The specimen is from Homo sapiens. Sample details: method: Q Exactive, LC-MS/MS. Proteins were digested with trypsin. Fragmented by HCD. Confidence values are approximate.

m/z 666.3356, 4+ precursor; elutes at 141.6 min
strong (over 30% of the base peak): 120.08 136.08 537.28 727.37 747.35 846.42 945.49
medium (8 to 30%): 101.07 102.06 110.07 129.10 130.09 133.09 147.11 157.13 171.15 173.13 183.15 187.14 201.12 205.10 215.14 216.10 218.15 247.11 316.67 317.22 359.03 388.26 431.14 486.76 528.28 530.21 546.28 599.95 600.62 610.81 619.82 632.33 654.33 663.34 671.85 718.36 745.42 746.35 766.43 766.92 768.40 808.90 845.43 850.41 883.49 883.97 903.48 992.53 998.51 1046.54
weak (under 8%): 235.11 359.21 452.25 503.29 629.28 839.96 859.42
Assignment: PIHHFLGTSTFSQYTVVDEN[Deamidated]AVAK
ID confidence: 0.99
Modified residues: deamidation on N20
Molecular formula: C121H180N30O38
Source protein: All-trans-retinol dehydrogenase [NAD(+)] ADH1B (ADH1B, P00325)
Protein positions: 137-160
Taxon: Homo sapiens
Observed mass: 2661.313 Da
Explained peaks:
mz,ion
101.07,Imm-Q
102.06,Imm-E
110.07,Imm-H
120.08,Imm-F
129.10,y1-H2O
130.09,y1-NH3
136.08,Imm-Y
147.11,y1
183.15,a2
201.12,y2-NH3
216.10,internal SQ
218.15,y2
235.11,internal FS
316.67,b5 2+
317.22,y3
388.26,y4
431.14,internal DEN[Deamidated]A
452.25,b8 2+
486.76,b9-H2O 2+
503.29,y5
537.28,b10-H2O 2+
546.28,b10 2+
610.81,b11-H2O 2+
619.82,b11 2+
632.33,b5
654.33,b12-H2O 2+
663.34,b12 2+
718.36,b13-H2O 2+
727.37,b13 2+
745.42,b6
747.35,y7
808.90,b14 2+
846.42,y8
850.41,b15-H2O 2+
859.42,b15 2+
903.48,b8
945.49,y9
1046.54,y10